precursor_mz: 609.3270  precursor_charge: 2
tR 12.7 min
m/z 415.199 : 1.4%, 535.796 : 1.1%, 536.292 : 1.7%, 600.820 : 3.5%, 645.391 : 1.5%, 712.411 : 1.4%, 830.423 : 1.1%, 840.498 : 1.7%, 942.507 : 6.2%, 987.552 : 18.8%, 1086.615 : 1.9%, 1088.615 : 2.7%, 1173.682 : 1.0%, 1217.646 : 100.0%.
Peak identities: 645.391 -> y5+ | 987.552 -> y9+ | 1086.615 -> y10+ +V | 942.507 -> b9+ | 535.796 -> b10++ +K | 600.820 -> parent-NH3++
Peptide matches: {"MVGGLDKQIKE": "99%"}
Modified residues: none
Chemical formula: C52H92N14O17S
Matched intensity: 23%
Bonds covered: 5 of 10
From protein: 26S proteasome regulatory subunit 8 (rpt-6, Q9XTT9)
Order taken from the database: G3-D6, K7-I9

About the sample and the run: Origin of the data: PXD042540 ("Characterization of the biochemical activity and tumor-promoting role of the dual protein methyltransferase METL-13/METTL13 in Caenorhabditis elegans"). This one is from Caenorhabditis elegans. Protein digestion was performed with Glu-C.